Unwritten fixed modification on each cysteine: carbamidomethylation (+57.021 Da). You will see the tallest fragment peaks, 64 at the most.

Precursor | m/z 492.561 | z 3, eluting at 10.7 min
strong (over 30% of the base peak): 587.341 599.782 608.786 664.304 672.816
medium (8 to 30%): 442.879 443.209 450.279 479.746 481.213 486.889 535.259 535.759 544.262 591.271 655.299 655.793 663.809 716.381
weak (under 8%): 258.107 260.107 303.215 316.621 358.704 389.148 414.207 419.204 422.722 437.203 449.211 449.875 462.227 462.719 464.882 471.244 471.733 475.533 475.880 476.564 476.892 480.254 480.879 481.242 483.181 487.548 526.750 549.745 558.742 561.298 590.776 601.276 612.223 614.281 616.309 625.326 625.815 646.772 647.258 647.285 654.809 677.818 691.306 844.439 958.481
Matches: {"MQEENQEHFKR": "high"}
Molecular formula: C61H94N20O21S
Theoretical neutral mass: 1474.6623 Da
Matched intensity: 69%
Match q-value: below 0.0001
Order not shown by the fragments: K10-R11
Fragment assignments: [(258.107, "internal QE"), (260.107, "b2"), (303.215, "y2"), (389.148, "b3"), (414.207, "y6-NH3^2"), (422.722, "y6^2"), (450.279, "y3"), (479.746, "y7^2"), (486.889, "parent-NH3^3"), (535.259, "y8-H2O^2"), (535.759, "y8-NH3^2"), (544.262, "y8^2"), (587.341, "y4"), (599.782, "y9-H2O^2"), (608.786, "y9^2"), (663.809, "y10-H2O^2"), (664.304, "y10-NH3^2"), (672.816, "y10^2"), (716.381, "y5"), (844.439, "y6"), (958.481, "y7")]

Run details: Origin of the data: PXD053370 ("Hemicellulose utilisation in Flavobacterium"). The sample is from Flavobacterium sp. F52. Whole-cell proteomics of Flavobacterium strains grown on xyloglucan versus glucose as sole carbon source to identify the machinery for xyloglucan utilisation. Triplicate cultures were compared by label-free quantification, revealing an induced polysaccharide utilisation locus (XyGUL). Sample conditions: strain: DSM2064 (UW101); material: whole cells; medium: minimal A medium with xyloglucan. The proteins were cleaved with trypsin. Mass spectrometer used: Orbitrap Fusion.